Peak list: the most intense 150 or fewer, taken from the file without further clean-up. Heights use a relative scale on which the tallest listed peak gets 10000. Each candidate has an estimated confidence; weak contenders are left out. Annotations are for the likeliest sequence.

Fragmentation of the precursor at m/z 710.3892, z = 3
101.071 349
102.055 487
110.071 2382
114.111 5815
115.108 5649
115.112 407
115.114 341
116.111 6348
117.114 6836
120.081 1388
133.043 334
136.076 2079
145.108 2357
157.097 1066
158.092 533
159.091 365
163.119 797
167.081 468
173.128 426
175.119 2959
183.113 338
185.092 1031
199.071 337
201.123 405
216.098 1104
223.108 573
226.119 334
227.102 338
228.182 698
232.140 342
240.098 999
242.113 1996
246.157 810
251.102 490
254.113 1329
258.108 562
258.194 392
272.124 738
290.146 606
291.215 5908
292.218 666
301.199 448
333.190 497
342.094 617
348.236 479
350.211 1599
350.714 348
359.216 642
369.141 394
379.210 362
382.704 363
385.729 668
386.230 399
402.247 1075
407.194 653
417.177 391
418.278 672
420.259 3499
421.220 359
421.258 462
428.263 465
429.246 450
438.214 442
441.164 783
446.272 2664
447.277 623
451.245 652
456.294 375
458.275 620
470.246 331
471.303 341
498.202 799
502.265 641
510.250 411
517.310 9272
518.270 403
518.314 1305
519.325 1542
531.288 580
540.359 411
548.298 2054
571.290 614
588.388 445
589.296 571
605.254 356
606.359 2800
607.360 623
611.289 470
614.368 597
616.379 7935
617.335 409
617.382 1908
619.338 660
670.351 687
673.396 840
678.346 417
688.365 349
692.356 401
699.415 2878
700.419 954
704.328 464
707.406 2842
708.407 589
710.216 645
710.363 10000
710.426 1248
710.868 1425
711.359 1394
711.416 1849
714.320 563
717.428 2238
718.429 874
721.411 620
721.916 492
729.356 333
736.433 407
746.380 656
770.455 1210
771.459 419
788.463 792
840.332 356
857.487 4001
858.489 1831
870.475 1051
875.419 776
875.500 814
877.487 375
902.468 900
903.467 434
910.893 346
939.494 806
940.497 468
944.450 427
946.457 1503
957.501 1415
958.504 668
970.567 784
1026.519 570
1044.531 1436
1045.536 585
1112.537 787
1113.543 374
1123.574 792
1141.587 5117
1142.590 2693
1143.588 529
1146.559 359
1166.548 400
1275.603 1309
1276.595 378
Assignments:
| m/z | ion |
|---|---|
| 291.215 | y1 +K(itraq4) |
| 420.259 | y2 +E |
| 519.325 | y3 +V |
| 606.359 | y4 +S |
| 707.406 | y5 +T |
| 870.475 | y6 +Y |
| 957.501 | y7 +S |
| 1044.531 | y8 +S |
| 1141.587 | y9 +P |
| 246.157 | b1 +(itraq4)-T |
| 333.190 | b2 +S |
| 446.272 | b3 +L |
| 517.310 | b4 +A |
| 616.379 | b5 +V |
| 717.428 | b6 +T |
| 788.463 | b7 +A |
| 875.500 | b8 +S |
| 402.247 | y2-H2O |
| 939.494 | y7-H2O |
| 470.246 | y7-H2O^2 |
| 1026.519 | y8-H2O |
| 1123.574 | y9-H2O |
| 428.263 | b3-H2O |
| 699.415 | b6-H2O |
| 770.455 | b7-H2O |
| 857.487 | b8-H2O |
| 970.567 | b9-H2O |
| 418.278 | a3 |
| 588.388 | a5 |
| 157.097 | int. PS-CO |
| 167.081 | int. PS-H2O |
| 173.128 | int. SL-CO |
| 183.113 | int. SL-H2O |
| 185.092 | int. PS |
| 201.123 | int. SL |
| 223.108 | int. SY-CO |
| 251.102 | int. SY |
| 254.113 | int. PSS-H2O |
| 272.124 | int. PSS |
| 102.055 | immonium E |
| 136.076 | immonium Y |
| 145.108 | whole tag |
| 114.111 | reporter |
| 115.108 | reporter |
| 115.112 | reporter |
| 115.114 | reporter |
| 116.111 | reporter |
| 117.114 | reporter |
| 292.218 | y1 isotope |
| 421.258 | y2 isotope |
| 447.277 | b3 isotope |
| 518.314 | b4 isotope |
| 607.360 | y4 isotope |
| 617.382 | b5 isotope |
| 700.419 | b6-H2O isotope |
| 708.407 | y5 isotope |
| 718.429 | b6 isotope |
| 771.459 | b7-H2O isotope |
| 858.489 | b8-H2O isotope |
| 940.497 | y7-H2O isotope |
| 958.504 | y7 isotope |
| 1045.536 | y8 isotope |
| 1142.590 | y9 isotope |
| 1143.588 | y9 2nd isotope |
Best candidate: (itraq4)-TSLAVTASIPSSYTSVEK(itraq4) - 0.99
PTMs: an iTRAQ 4-plex tag on the N-terminus and an iTRAQ 4-plex tag on K18 | Chemical formula: C88[13C]6H157N21[15N]2O32 | Mass error: -2.3 ppm | Intensity explained: 63% | Backbone bonds with an ion: 17 of 17 | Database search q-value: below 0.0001 | Protein's organism: Mus musculus | Precursor neutral mass: 2128.146 Da

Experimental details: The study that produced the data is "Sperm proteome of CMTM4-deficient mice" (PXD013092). Species of origin: Mus musculus. The proteins were cleaved with trypsin. The instrument used was Q Exactive.